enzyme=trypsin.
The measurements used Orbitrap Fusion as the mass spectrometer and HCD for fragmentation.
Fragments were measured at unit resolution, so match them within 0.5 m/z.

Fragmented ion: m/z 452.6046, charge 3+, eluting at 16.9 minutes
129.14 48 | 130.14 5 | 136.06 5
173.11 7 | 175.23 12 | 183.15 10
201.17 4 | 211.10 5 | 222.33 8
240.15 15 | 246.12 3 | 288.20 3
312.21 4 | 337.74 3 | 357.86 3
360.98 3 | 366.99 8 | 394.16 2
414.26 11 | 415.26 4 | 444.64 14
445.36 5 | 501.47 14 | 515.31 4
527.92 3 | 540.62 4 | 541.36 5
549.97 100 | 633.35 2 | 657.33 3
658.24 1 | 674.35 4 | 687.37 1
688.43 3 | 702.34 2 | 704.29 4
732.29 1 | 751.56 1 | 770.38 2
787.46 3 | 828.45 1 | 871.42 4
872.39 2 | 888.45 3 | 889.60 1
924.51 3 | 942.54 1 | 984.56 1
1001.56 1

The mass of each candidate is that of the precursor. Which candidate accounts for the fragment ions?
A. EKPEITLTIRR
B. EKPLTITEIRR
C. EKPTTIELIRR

Which one? B, EKPLTITEIRR. Matching the b and y ions to the spectrum gives 9 for A, 12 for B and 7 for C.

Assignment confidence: 99%
Labelled peaks: y_1 = 175.23; y_5 = 674.35; y_5++ = 337.74; y_6 = 787.46; y_6++ = 394.16; y_7 = 888.45; y_7++ = 444.64; y_8 = 1001.56; y_8++ = 501.47; y_9++ = 549.97; y_9+++ = 366.99; b_2-H2O = 240.15; y_7 M+1 = 889.60